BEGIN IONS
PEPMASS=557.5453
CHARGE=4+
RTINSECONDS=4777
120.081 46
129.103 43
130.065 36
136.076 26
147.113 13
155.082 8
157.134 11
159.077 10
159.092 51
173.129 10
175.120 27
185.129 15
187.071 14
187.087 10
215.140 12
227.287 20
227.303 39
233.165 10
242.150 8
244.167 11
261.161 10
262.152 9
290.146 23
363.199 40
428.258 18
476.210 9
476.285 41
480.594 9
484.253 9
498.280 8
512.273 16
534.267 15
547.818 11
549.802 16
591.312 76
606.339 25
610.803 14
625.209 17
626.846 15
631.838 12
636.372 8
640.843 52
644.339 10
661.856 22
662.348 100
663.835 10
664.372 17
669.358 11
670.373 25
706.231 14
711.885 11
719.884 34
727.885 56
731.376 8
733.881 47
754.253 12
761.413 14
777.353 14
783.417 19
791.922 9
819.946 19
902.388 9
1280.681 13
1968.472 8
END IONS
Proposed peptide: KLFDERPHVSAWVADITSR (confidence 99%)
Modified residues: none | Calculated mass: 2226.1546 Da | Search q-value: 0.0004 | Stretches of unproven order: K1-R6, P7-H8, V9-A11
Fragment ions:
  120.081 F immonium
  159.077 internal SA
  159.092 W immonium
  175.120 y1+
  187.071 internal AD
  215.140 internal IT
  233.165 internal LF-CO
  261.161 internal LF
  262.152 y2+
  363.199 y3+
  476.285 y4+
  512.273 b8++
  591.312 y5+
  631.838 b11-H2O++
  640.843 b11++
  644.339 y6-H2O+
  662.348 y6+
  719.884 y13++
  733.881 b12++
  761.413 y7+
  783.417 b13++
  1280.681 b11+

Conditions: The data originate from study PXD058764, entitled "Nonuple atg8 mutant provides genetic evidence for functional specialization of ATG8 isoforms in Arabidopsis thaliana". Organism of origin: Arabidopsis thaliana. Sample details: strain: Col-0; material: seedlings, 7-day-old; extract: streptavidin pull-down of biotinylated proteins, on-bead trypsin digest. Protein cleavage by trypsin. Instrument: Orbitrap Exploris 480, HCD.